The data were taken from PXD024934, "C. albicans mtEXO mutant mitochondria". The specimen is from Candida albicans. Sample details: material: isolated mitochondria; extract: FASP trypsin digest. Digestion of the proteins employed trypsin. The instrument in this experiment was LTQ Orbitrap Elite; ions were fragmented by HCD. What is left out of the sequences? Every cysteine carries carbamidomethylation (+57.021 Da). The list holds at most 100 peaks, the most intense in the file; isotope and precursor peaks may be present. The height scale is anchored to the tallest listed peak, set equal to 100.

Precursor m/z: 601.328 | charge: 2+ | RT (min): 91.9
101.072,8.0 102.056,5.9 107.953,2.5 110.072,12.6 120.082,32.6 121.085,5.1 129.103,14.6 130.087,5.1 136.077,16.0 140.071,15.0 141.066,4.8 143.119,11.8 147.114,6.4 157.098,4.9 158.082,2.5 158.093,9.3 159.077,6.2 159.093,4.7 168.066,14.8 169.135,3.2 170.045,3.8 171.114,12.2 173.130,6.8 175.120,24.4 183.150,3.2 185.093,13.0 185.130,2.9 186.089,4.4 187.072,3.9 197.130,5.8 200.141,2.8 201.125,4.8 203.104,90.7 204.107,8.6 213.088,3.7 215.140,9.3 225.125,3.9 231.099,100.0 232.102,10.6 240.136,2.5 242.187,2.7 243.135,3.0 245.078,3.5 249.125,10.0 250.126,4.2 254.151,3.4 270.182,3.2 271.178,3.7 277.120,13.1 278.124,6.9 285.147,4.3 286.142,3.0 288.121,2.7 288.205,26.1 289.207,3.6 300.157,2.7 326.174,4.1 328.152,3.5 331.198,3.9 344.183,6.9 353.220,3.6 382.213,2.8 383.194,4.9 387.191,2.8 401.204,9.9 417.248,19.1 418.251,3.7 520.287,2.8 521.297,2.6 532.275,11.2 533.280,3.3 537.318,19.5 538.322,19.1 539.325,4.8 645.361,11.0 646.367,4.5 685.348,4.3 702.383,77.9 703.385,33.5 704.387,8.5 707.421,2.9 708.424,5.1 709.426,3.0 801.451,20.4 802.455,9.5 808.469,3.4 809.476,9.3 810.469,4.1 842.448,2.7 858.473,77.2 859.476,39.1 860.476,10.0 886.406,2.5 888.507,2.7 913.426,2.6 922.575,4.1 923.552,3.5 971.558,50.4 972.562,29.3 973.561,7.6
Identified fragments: 175.12 = y1 +R, 288.21 = y2 +L, 417.25 = y3 +E, 532.28 = y4 +D, 645.36 = y5 +L, 702.38 = y6 +G, 801.45 = y7 +V, 858.47 = y8 +G, 971.56 = y9 +L, 231.10 = b2 +TE, 344.18 = b3 +L, 401.20 = b4 +G, 158.09 = y1-NH3, 271.18 = y2-NH3, 213.09 = b2-H2O, 326.17 = b3-H2O, 383.19 = b4-H2O, 203.10 = a2, 129.10 = internal GV-CO, 143.12 = internal LG-CO, 157.10 = internal GV, 171.11 = internal LG, 215.14 = internal EL-CO, 225.13 = internal EL-H2O, 243.14 = internal EL, 245.08 = internal DE, 270.18 = internal LGV, 286.14 = internal GLD, 300.16 = internal ELG, 102.06 = immonium E, 204.11 = a2 13C, 232.10 = b2 13C, 289.21 = y2 13C, 418.25 = y3 13C, 533.28 = y4 13C, 646.37 = y5 13C, 703.39 = y6 13C, 704.39 = y6 13C2, 802.46 = y7 13C, 859.48 = y8 13C, 860.48 = y8 13C2, 972.56 = y9 13C, 973.56 = y9 13C2
Sequences that fit:
1. TELGVGLDELR: 99%
Calculated mass: 1200.6350 Da
Share of listed intensity explained: 69%
Bonds covered: 9 of 10
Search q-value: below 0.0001
Source protein: Altered inheritance of mitochondria protein 18, mitochondrial (CAALFM_C307940WA, A0A1D8PKW5)
Position in protein: 150-160
Taxon: Candida albicans
Measured neutral mass: 1200.641 Da